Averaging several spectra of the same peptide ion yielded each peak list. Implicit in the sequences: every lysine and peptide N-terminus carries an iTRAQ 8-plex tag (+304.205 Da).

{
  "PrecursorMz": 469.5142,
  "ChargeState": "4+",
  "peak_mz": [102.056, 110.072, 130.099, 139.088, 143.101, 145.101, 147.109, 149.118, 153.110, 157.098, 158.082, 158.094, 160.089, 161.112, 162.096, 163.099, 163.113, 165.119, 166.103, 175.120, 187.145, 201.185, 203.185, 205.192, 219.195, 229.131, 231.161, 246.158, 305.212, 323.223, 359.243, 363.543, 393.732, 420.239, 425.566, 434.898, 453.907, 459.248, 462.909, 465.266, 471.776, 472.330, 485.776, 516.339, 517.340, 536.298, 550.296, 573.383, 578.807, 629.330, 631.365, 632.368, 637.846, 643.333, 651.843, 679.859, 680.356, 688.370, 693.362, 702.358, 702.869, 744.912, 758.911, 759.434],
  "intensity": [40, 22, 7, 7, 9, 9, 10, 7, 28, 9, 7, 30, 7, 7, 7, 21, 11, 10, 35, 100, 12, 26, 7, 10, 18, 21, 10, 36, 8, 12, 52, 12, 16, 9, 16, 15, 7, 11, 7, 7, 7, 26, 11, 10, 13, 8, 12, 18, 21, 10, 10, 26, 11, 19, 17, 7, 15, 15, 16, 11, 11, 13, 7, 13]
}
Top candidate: REGRPSEGETLIAR (confident, 99%)
Modifications: only the fixed ones
Elemental formula: C71[13C]7H135N26[15N]O26
Calculated mass: 1874.0277 Da
Intensity explained: 49%
Source protein: Polyribonucleotide nucleotidyltransferase (pnp, P05055)
Protein positions: 80-93
Species: Escherichia coli
Fragment matches:
175.120	y1
246.158	y2
359.243	y3
472.330	y4
573.383	y5
759.434	y7
231.161	b1(2+)
651.843	b9(2+)
434.898	b9(3+)
702.358	b10(2+)
758.911	b11(2+)
158.094	y1-NH3
229.131	y2-NH3
393.732	b4-NH3(2+)
485.776	b6-NH3(2+)
550.296	b7-NH3(2+)
578.807	b8-NH3(2+)
693.362	b10-H2O(2+)
465.266	parent-NH3(4+)
102.056	imm. E
305.212	intact tag
702.869	b10(2+) 13C

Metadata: The sample derives from Escherichia coli. Dissociation method: HCD.